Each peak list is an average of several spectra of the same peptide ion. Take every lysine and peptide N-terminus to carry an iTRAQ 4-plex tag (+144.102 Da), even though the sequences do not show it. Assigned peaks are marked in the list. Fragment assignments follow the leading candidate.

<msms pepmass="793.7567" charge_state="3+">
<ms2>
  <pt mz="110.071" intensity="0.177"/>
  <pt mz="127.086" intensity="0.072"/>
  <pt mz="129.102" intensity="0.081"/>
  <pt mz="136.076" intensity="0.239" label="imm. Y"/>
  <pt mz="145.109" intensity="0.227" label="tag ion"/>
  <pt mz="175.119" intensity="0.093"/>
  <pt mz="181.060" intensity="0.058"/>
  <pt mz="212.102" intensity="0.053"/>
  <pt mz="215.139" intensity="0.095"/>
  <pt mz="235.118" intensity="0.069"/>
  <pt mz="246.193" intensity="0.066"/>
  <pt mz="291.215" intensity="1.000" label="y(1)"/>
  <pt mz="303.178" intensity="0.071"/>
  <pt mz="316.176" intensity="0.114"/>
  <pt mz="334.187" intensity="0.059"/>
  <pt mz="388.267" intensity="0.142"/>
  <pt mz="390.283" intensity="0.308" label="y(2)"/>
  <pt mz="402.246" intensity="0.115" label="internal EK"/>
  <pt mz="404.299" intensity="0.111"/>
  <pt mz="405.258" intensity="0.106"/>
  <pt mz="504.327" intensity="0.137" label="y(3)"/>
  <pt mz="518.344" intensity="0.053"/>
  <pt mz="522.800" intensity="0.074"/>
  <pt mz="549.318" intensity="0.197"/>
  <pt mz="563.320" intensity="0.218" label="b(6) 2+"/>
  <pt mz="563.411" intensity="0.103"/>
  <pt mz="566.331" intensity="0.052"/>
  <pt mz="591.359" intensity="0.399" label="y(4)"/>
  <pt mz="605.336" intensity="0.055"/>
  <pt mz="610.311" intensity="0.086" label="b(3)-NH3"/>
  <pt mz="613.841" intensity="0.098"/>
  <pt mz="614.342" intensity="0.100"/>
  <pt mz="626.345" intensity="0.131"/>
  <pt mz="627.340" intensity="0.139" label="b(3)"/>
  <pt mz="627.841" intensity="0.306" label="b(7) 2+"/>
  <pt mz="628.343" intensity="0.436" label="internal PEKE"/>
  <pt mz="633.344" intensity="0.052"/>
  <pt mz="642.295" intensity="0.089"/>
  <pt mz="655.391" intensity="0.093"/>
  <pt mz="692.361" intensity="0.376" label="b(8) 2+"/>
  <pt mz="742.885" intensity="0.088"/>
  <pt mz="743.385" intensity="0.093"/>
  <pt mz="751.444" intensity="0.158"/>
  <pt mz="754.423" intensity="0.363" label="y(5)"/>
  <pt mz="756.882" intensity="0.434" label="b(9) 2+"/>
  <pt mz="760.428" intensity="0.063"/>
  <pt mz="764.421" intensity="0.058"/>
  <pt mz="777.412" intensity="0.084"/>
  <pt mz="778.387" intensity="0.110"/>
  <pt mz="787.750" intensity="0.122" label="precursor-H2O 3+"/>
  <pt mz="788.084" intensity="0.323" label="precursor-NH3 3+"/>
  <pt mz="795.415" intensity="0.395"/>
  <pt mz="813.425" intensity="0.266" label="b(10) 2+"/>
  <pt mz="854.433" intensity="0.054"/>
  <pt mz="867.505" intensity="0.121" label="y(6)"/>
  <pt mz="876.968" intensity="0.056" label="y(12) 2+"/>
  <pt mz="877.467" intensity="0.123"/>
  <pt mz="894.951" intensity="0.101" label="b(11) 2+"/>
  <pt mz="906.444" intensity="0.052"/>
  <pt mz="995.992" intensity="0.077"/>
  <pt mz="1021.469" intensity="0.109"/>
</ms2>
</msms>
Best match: RYYPEKEEEIYSNVK
Confidence: 0.99
Not ruled out: none in contention
Theoretical neutral mass: 2378.2483 Da
Intensity explained: 59%
Residues the ladder does not order: R1-Y3, P4-K6

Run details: The specimen is from Plasmodium falciparum. Which fragmentation method? HCD.